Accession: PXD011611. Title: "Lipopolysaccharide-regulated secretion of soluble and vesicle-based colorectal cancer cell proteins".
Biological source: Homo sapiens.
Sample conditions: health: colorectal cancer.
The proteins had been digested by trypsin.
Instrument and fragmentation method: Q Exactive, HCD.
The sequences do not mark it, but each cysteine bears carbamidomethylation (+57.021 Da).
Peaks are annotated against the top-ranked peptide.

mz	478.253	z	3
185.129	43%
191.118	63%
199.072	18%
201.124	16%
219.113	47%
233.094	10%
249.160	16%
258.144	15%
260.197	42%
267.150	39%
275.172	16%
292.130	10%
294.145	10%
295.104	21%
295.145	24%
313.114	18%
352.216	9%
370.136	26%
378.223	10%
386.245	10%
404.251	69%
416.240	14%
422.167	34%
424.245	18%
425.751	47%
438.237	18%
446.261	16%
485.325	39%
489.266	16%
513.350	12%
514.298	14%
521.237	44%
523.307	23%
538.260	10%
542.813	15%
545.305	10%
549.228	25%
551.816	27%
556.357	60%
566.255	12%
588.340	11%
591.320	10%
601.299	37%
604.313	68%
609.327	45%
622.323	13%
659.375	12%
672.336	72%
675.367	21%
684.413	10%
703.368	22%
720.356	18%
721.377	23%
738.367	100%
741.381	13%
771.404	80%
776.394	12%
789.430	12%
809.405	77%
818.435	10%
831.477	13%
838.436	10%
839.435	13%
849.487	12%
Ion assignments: 404.251 -> y4 | 604.313 -> y5-H2O | 260.197 -> y2 | 551.816 -> y10++ | 370.136 -> b4-H2O | 523.307 -> y9++ | 199.072 -> b2-H2O | 313.114 -> b3-H2O | 258.144 -> int GSI | 542.813 -> y10-H2O++ | 416.240 -> y7-H2O++ | 514.298 -> y9-H2O++ | 831.477 -> y7-H2O | 622.323 -> y5 | 849.487 -> y7 | 566.255 -> b6-H2O | 386.245 -> y4-H2O
Top candidate: ESNGPVKVW[Dioxidation]GSIK
Probability correct: 90%
Formula: C63H101N17O21; Monoisotopic mass: 1431.7358 Da; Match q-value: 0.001; Protein's organism: Homo sapiens; Precursor neutral mass: 1431.737 Da; Order not fixed by the main ion series: E1-N3, P5-V6, K7-V8, G10-S11, I12-K13